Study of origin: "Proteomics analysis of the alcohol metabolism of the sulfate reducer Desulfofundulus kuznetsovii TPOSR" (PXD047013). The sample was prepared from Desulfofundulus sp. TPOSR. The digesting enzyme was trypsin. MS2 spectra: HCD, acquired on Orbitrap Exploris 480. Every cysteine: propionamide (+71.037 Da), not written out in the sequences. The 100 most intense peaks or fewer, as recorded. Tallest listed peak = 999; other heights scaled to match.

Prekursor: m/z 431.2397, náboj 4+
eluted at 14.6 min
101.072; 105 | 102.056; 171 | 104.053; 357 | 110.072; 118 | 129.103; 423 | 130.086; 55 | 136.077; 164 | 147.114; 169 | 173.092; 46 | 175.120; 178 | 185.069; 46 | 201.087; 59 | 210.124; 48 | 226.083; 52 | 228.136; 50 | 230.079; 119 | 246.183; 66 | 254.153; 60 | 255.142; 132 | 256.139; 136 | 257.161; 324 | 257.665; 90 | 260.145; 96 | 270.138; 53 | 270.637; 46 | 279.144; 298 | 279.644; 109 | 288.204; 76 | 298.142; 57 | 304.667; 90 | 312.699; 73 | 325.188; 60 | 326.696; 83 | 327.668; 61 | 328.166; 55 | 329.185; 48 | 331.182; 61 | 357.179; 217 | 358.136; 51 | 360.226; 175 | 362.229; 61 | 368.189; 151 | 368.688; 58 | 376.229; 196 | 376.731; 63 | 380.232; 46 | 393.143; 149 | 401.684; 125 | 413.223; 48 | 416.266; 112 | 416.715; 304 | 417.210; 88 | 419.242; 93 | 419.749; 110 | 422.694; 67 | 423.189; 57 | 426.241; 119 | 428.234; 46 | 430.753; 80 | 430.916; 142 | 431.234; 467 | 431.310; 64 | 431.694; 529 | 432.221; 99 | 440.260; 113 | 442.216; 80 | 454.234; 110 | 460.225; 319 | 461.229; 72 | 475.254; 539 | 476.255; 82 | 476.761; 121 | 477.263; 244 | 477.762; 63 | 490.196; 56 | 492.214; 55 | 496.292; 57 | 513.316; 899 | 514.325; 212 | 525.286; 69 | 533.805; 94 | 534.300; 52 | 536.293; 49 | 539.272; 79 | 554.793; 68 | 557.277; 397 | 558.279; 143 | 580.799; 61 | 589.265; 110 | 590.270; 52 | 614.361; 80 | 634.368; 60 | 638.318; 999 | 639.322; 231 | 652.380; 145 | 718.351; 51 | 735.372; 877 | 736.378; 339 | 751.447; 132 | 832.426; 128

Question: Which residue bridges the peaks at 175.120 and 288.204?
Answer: The two peaks differ by 113.084; this matches leucine or isoleucine (L/I), residue mass 113.084.

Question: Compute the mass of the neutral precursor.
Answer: 1720.930 Da, calculated as (m/z − 1.00728) × 4.

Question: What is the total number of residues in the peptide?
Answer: Number of residues: 15.

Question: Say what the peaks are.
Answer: [(101.072, "imm(Q)"), (110.072, "imm(H)"), (175.120, "y1"), (257.161, "y4++"), (257.665, "y4++ isotope"), (288.204, "y2"), (326.696, "b6++"), (358.136, "int QND"), (376.229, "b7++"), (376.731, "b7++ isotope"), (413.223, "y7-H2O++"), (416.266, "y3"), (440.260, "b8++"), (496.292, "y4-NH3"), (513.316, "y4"), (514.325, "y4 isotope"), (536.293, "b5-NH3"), (554.793, "b10++"), (614.361, "y5"), (634.368, "b6-H2O"), (652.380, "b6"), (751.447, "b7")]

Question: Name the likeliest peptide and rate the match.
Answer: KLHSSVVQNDTPQIR
Reliability: secure, 99%